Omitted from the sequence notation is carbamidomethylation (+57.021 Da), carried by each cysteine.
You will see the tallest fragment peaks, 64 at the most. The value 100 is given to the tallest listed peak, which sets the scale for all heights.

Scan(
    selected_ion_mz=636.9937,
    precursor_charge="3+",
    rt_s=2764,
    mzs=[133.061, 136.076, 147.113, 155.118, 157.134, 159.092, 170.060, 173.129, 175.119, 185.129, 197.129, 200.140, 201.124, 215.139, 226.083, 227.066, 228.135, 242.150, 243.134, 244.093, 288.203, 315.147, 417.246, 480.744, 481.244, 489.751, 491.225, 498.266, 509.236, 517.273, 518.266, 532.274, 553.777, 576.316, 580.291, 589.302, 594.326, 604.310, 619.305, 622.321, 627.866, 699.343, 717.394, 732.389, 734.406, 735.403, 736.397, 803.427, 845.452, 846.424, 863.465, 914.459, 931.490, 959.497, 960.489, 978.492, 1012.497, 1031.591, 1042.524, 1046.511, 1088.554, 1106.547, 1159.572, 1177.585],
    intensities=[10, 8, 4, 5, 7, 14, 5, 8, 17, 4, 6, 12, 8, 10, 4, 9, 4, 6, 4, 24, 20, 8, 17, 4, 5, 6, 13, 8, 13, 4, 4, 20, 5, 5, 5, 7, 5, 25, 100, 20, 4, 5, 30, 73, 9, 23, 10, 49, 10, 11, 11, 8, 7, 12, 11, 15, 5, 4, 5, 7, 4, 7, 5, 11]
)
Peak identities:
y5	619.305
y6	732.389
y7	803.427
b6-H2O	717.394
b5-H2O	604.310
internal-QD	244.093
b6	735.403
y4	532.274
b5	622.321
y2	288.203
y1	175.119
y3	417.246
b8	978.492
b4-H2O	491.225
b4	509.236
b7	863.465
b8-H2O	960.489
b10	1177.585
a2	215.139
b6 M+1	736.397
b7-H2O	845.452
internal-LS	201.124
internal-LS-CO	173.129
y8-NH3	914.459
b10++	589.302
internal-AL-CO	157.134
y9	1046.511
b9	1106.547
y8	931.490
internal-LQ	242.150
b8++	489.751
b10-H2O	1159.572
b10-H2O++	580.291
a4	481.244
b9++	553.777
a5	594.326
internal-AL	185.129
b2	243.134
b8-H2O++	480.744
First choice: ELEHILQDQALSDELR
Chance of being right: 99%
Other candidates: none in contention
Modifications: none; Precursor mass error: +0.2 ppm; Bond coverage: 13 of 15; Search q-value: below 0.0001; From protein: Photorhabdus luminescens subsp. laumondii TTO1 complete genome segment 12/17 (plu3262, Q7N240); Protein positions: 139-154; Species: Photorhabdus laumondii; Measured neutral mass: 1907.959 Da; Order taken from the database: E1-L2, E3-H4

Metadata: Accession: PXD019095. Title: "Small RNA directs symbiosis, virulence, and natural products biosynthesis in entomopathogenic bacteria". Species: Photorhabdus laumondii. The peptides result from digestion with trypsin. Note that the instrument was Q Exactive.